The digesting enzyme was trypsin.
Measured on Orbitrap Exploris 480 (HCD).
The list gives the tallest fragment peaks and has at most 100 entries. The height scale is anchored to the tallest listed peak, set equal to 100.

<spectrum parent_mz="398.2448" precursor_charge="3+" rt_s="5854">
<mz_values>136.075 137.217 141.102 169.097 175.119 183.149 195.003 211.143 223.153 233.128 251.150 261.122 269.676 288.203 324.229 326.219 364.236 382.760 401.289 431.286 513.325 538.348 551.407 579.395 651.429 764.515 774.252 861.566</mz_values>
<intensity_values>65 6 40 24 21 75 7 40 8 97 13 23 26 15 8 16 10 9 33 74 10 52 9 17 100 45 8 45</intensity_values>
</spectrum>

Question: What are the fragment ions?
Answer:
175.119 → y(1) +R
288.203 → y(2) +L
401.289 → y(3) +L
538.348 → y(4) +H
269.676 → y(4)^2
651.429 → y(5) +L
326.219 → y(5)^2
764.515 → y(6) +I
382.760 → y(6)^2
861.566 → y(7) +P
431.286 → y(7)^2
169.097 → b(2) +AP
141.102 → a(2)
183.149 → internal-PI-CO
211.143 → internal-PI
223.153 → internal-LH-CO
233.128 → internal-PY-CO
251.150 → internal-LH
261.122 → internal-PY
324.229 → internal-PIL
364.236 → internal-ILH
136.075 → immonium Y

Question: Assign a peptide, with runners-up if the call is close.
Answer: APYPILHLLR (high)

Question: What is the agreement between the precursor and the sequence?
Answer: Theory gives m/z 398.2449; the error is then -0.2 ppm.

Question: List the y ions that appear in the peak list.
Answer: y1, y2, y3, y4, y5, y6 and y7.

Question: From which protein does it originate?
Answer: DUF1415 domain-containing protein (Rmet_0870, Q1LQ20), residues 145 to 154.

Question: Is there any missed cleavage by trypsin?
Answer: There are none.